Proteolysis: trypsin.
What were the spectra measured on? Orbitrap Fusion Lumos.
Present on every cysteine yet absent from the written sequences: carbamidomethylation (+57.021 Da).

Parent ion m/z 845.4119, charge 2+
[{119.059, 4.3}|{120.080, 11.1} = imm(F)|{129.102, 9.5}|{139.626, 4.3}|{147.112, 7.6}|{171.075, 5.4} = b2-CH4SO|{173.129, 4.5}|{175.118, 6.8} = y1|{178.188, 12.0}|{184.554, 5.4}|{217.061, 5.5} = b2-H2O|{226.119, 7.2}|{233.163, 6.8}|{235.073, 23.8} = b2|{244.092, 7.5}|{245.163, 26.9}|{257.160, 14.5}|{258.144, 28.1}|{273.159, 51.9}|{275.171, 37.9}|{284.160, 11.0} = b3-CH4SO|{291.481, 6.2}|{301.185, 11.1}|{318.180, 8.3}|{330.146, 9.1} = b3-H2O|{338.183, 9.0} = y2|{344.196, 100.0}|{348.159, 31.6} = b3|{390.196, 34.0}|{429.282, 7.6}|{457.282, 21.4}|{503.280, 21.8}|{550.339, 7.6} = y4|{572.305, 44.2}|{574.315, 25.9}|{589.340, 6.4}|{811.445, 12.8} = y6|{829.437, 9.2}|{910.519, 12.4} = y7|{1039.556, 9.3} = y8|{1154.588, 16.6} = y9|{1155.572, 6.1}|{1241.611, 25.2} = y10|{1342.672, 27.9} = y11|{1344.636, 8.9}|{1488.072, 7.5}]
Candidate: M[+15.9949]SITSDEVNFLVYR (0.99)
Elemental formula: C74H116N18O25S | Matched intensity: 29% | Bonds covered: 10 of 13 | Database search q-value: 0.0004 | Measured neutral mass: 1688.809 Da